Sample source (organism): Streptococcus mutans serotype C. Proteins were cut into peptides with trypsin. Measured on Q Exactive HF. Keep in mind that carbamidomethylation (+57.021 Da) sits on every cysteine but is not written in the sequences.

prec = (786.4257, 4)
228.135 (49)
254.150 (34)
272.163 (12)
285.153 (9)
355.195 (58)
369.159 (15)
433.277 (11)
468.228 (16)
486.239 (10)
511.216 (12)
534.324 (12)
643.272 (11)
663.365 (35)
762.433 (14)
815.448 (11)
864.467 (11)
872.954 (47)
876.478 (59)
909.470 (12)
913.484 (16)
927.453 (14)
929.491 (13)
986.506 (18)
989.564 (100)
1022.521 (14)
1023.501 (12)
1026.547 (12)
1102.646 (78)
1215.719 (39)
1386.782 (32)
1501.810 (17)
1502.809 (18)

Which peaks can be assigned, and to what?
433.277 is y(4), 534.324 is y(5), 663.365 is y(6), 762.433 is y(7), 876.478 is y(8), 989.564 is y(9), 1102.646 is y(10), 1215.719 is y(11), 1386.782 is y(13), 1501.810 is y(14), 815.448 is y(15)^2+, 872.954 is y(16)^2+, 929.491 is y(17)^2+, 986.506 is y(18)^2+, 272.163 is b(3), 254.150 is b(3)-18, 355.195 is b(4)-18, 927.453 is b(10)-18, 228.135 is int. LN, 285.153 is int. GNL, 486.239 is int. PGMTV, 1502.809 is y(14) 13C

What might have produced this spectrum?
GLTTPGMTVSLLNIDQDGNLLLNVETGTKK 0.99

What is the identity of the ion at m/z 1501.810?
Ion y(14) is the peak at m/z 1501.810: the last 14 residues (DGNLLLNVETGTKK), charge 1+.

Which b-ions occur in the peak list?
b3.

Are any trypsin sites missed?
1 (after K29).